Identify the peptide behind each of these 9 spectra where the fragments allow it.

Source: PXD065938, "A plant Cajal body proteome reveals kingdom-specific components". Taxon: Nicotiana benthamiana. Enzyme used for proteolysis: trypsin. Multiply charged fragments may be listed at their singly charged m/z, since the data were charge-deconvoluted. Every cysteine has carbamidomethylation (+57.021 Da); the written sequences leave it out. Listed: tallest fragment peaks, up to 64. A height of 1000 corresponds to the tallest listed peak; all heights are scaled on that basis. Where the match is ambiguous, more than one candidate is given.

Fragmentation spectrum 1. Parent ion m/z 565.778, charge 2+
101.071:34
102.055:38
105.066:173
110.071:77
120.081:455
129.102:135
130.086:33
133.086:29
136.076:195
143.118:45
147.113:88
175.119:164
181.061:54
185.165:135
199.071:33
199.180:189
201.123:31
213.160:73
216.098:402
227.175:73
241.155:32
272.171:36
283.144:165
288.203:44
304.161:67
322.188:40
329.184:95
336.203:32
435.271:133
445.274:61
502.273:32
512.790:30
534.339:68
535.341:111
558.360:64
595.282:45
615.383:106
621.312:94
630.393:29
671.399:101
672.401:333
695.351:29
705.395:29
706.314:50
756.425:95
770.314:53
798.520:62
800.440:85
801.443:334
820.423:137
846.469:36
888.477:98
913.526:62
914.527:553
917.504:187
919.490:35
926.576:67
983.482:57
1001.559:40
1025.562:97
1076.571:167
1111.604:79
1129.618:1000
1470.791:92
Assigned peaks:
120.081	F immonium
136.076	Y immonium
283.144	a2+
820.423	y7+
129.102	y1-H2O+
756.425	y7-CH4SO+
147.113	y1+
558.360	y5+
445.274	y4+
983.482	y8+
919.490	y8-CH4SO+
101.071	Q immonium
130.086	y1-NH3+
705.395	y6+
ID: FYDM[Oxidation]LGQLK, fairly confident
Backbone bonds with an ion: 6 of 8

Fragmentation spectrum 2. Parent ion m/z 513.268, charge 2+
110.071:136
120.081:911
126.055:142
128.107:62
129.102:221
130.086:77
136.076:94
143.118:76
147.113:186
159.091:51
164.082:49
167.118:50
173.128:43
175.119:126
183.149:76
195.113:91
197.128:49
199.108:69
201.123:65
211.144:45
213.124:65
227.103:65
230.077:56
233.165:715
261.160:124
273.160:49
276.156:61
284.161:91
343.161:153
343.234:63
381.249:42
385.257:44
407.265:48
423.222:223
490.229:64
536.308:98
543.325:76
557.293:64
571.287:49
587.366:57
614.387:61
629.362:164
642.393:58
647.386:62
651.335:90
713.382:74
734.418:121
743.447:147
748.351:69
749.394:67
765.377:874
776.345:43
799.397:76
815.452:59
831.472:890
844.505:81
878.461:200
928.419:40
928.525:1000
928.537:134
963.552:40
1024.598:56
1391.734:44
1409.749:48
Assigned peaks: none made
ID: unidentified

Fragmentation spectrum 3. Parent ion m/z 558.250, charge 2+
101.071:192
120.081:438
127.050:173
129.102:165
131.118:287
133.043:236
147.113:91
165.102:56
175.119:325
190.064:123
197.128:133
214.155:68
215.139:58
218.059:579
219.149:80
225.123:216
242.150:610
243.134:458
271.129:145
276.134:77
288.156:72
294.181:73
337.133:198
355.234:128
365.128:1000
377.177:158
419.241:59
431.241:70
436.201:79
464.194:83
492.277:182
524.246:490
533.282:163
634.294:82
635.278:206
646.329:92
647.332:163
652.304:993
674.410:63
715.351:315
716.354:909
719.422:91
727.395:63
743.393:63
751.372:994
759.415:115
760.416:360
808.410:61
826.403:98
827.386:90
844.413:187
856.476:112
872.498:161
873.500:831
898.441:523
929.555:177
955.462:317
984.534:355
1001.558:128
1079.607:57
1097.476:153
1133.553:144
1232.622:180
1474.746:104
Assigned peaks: none made
ID: no peptide assigned

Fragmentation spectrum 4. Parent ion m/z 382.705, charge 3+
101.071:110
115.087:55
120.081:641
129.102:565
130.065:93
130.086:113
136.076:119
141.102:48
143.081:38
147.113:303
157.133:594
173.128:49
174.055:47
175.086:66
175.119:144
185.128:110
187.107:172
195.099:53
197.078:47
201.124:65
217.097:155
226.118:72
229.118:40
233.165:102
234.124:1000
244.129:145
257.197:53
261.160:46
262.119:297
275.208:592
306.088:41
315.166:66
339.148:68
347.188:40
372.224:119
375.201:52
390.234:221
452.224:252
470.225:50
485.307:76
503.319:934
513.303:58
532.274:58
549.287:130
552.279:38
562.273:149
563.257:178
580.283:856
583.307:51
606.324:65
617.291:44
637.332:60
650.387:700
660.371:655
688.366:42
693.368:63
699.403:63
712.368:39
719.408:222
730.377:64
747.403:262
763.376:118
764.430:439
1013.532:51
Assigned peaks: none made
ID: no confident match

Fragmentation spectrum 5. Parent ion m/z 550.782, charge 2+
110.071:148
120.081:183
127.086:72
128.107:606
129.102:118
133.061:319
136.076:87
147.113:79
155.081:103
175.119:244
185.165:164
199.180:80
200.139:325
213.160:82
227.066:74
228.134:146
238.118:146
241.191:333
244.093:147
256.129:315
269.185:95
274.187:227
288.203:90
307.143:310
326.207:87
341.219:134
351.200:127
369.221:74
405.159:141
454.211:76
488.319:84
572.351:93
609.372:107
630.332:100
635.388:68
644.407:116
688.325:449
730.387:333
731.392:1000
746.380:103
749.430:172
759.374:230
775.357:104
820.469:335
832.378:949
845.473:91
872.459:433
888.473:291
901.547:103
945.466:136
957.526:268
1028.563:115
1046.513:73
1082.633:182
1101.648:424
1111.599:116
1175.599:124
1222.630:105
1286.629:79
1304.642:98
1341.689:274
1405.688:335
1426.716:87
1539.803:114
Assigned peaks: none made
ID: no confident match

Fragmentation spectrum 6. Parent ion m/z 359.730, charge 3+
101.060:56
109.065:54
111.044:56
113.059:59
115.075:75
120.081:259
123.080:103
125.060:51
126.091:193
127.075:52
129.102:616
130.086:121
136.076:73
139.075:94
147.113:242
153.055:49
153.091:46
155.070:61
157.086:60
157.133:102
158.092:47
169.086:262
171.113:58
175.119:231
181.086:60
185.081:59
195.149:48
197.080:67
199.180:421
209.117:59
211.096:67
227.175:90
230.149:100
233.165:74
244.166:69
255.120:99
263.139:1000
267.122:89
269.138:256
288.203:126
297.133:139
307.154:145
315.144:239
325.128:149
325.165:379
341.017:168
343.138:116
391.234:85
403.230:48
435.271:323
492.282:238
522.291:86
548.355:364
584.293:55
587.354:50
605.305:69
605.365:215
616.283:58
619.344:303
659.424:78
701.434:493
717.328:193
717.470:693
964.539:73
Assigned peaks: none made
ID: not identified

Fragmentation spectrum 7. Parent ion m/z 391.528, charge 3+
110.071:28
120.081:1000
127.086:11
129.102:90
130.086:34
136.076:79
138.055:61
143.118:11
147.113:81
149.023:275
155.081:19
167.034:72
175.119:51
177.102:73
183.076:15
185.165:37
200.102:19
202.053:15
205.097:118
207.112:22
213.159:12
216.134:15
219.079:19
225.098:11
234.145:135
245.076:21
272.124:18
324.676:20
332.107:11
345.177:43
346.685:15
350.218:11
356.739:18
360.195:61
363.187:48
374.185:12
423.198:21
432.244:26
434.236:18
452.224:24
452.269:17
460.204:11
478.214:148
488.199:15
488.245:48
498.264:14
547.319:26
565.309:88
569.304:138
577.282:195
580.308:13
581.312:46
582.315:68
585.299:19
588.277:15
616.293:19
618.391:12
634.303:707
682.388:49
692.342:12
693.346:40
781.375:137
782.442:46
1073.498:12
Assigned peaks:
478.214	y8-NH3++
136.076	Y immonium
175.119	y1+
488.245	y4+
110.071	H immonium
585.299	y5+
588.277	b5+
ID: ISHYSPPSER, tentative

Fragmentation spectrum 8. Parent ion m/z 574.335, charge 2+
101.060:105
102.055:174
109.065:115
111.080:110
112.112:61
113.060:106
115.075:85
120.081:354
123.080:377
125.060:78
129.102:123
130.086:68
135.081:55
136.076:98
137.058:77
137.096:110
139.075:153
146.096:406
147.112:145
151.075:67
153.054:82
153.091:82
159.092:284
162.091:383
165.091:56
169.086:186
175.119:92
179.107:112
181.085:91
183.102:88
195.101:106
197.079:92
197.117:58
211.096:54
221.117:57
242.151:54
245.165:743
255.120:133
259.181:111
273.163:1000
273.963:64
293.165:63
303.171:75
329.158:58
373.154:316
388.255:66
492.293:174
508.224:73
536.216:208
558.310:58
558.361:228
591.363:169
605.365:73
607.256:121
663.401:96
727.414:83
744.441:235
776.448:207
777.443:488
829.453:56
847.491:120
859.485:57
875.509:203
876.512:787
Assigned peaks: none made
ID: no reliable match

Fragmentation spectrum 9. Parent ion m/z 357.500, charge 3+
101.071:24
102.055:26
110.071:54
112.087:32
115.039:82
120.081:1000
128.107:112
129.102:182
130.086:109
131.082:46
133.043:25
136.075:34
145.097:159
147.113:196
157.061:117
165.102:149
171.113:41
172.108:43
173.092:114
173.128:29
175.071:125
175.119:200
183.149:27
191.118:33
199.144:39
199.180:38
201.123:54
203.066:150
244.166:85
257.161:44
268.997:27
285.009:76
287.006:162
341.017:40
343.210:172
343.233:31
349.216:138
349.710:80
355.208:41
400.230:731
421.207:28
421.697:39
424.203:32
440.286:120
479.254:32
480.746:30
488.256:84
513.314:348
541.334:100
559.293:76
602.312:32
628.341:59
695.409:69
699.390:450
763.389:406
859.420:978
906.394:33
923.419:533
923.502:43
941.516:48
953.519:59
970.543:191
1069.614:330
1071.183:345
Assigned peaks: none made
ID: no confident match